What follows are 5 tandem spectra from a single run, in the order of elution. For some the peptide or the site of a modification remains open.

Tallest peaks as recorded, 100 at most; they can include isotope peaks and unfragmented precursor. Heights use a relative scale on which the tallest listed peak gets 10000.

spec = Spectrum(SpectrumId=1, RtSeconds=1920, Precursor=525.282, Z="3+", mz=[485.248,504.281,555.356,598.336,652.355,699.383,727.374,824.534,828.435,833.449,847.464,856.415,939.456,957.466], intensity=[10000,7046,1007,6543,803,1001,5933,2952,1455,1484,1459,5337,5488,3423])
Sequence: VRNDLEETLPKPY
Confidence in the match: 99%
Bonds covered: 6 of 12
Organism: Arabidopsis thaliana
Measured neutral mass: 1572.824 Da
Residues the ladder does not order: V1-D4, P10-Y13
Marked peaks:
ion	m/z
b4	485.25
y4	504.28
b5	598.34
a6	699.38
b6	727.37
y7	847.46
b7	856.42
b8-H2O	939.46
b8	957.47

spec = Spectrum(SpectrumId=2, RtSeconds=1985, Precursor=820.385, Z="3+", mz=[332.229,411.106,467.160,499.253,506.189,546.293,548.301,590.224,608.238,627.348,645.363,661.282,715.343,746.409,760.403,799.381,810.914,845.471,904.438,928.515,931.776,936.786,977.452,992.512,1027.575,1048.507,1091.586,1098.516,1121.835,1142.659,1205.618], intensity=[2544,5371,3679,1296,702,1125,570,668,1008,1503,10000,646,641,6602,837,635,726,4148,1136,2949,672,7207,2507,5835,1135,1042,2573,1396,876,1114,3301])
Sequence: FEDNFDATSNLNVM[Oxidation]VTPTDK[Carbamidomethyl]K
Confidence in the match: 65%
Could also be: FEDNFDATSNLNVM[Oxidation]VTPTDKK[Carbamidomethyl], 5%
Localization is not certain.
Measured neutral mass: 2458.133 Da
Marked peaks for the leading candidate:
ion	m/z
y2	332.23
internal-PTDK[Carbamidomethyl]	499.25
b4	506.19
y9^2+	546.29
y4	548.30
y5-H2O	627.35
y5	645.36
y6	746.41
y13^2+	760.40
y14^2+	810.91
y7	845.47
y8-CH4SO	928.52
y8	992.51
y9-CH4SO	1027.58
y9	1091.59
y10	1205.62

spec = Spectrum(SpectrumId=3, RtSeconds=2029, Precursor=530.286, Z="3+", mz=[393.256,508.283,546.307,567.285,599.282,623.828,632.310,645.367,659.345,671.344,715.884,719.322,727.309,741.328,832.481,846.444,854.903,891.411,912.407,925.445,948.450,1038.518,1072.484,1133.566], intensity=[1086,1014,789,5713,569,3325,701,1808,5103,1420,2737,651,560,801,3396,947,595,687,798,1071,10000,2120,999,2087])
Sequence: GTLALK[Carbamidomethyl]GGYYDFVK
Confidence in the match: 75%
Measured neutral mass: 1587.836 Da
Marked peaks:
ion	m/z
y3	393.26
y4	508.28
y9^2+	567.29
y10^2+	623.83
y11^2+	659.35
y5	671.34
y12^2+	715.88
y7	891.41
y8	948.45
y9	1133.57

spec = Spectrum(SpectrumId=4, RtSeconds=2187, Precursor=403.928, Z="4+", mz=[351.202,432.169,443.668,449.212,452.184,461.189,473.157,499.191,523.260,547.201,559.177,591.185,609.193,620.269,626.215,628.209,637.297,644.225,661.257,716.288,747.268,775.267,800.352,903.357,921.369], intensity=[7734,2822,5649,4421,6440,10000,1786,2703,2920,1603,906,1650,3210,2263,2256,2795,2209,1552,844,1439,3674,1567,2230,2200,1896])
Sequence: TNTDFLPYNGDGFK with an aluminium ion in place of three protons (+23.958 Da); the site is not settled
Confidence in the match: 40%
Measured neutral mass: 1611.683 Da
Marked peaks:
ion	m/z
y3	351.20
b4	432.17
y8-H2O^2+	452.18
y8^2+	461.19
y4-NH3	473.16
y5	547.20
y6-NH3	644.23
y6	661.26
y8-H2O	903.36
y8	921.37

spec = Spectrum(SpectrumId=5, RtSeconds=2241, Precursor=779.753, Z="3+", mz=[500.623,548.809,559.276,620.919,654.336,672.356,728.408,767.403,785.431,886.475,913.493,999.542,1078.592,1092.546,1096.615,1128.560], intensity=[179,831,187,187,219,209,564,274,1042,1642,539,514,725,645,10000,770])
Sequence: GVAETTIVDNQIPLTGPNSVVGR
Confidence in the match: 90%
Bonds covered: 7 of 22
Organism: Arabidopsis thaliana
Measured neutral mass: 2336.237 Da
Residues the ladder does not order: G1-T6, V8-Q11, P13-L14, P17-R23
Marked peaks:
ion	m/z
y11^2+	548.81
b6	559.28
b7	672.36
y7	728.41
y8	785.43
y9	886.48
y11-H2O	1078.59
y11	1096.62
b11	1128.56

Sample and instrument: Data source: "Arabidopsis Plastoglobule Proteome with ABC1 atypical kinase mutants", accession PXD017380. Sample: Arabidopsis thaliana. The digest was prepared with trypsin. MS used: Q Exactive.